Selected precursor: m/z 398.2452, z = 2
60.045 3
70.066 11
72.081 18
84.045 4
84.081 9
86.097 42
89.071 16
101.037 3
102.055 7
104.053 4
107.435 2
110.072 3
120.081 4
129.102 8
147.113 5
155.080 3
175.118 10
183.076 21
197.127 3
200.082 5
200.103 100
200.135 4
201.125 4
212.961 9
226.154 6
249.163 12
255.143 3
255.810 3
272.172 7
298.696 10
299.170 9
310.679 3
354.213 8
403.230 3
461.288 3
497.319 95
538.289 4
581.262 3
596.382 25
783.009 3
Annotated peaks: 175.118 = y1 | 272.172 = y2 | 497.319 = y4 | 249.163 = y4(2+) | 596.382 = y5 | 298.696 = y5(2+) | 200.103 = b2 | 299.170 = b3 | 255.143 = y2-NH3 | 354.213 = y6-NH3(2+) | 183.076 = b2-NH3 | 197.127 = internal-VP | 226.154 = internal-PK | 70.066 = immonium P | 72.081 = immonium V | 84.045 = immonium Q-NH3 | 84.081 = immonium K-NH3
Shortlist: {"AQVPKPR": "moderate, 80%"}
Precursor neutral mass: 794.476 Da

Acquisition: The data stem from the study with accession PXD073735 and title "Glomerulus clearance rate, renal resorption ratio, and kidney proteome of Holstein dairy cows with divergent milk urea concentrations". Organism(s): Bos taurus. Experimental condition: strain: German Holstein; material: kidney cortex and medulla; medium: total mixed ration, 15% crude protein. Proteolysis: trypsin. Acquired on Q Exactive HF.